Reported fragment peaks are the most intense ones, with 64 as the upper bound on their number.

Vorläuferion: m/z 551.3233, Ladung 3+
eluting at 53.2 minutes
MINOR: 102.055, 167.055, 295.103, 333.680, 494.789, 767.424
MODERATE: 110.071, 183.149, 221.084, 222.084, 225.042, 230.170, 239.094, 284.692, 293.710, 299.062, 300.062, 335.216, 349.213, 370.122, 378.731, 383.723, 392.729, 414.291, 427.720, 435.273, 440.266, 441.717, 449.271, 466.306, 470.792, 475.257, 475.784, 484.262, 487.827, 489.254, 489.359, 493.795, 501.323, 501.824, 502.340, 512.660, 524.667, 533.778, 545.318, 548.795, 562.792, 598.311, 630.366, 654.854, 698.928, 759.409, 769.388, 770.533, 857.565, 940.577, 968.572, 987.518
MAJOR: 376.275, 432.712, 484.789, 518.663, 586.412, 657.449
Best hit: (+229.16)-RLS(+79.97)ESLAPIK(+229.16), probability 0.99
Modified residues: a TMT 6/10/11-plex tag on the N-terminus, phosphorylation on S3 and a TMT 6/10/11-plex tag on K10; Bonds covered: 7 of 9; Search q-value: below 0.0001; Organism: Mus musculus; Observed mass: 1650.948 Da
Peak identities: imm. E (102.055) | intact tag (230.170) | b3-H3PO4^2 (284.692) | y3^2 (293.710) | b3^2 (333.680) | b4-H3PO4^2 (349.213) | y1 (376.275) | b5-H3PO4^2 (392.729) | b5-H2O^2 (432.712) | b5^2 (441.717) | b6-H3PO4^2 (449.271) | b7-H3PO4^2 (484.789) | b6-H2O^2 (489.254) | y2 (489.359) | parent-H3PO4^3 (518.663) | b7^2 (533.778) | parent-H2O^3 (545.318) | y3 (586.412) | y4 (657.449) | y5 (770.533) | y6 (857.565) | b7-H3PO4 (968.572)

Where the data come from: This one is from Mus musculus. Sample conditions: strain: C57BL/6J; material: quadriceps muscle; extract: TiO2 phosphopeptide enrichment (acetyl-lysine flow-through); sex: female; mixed groups: young, aged, aged + Corylin, pooled reference. The protease used was trypsin. Mass spectrometer: Orbitrap Fusion Lumos.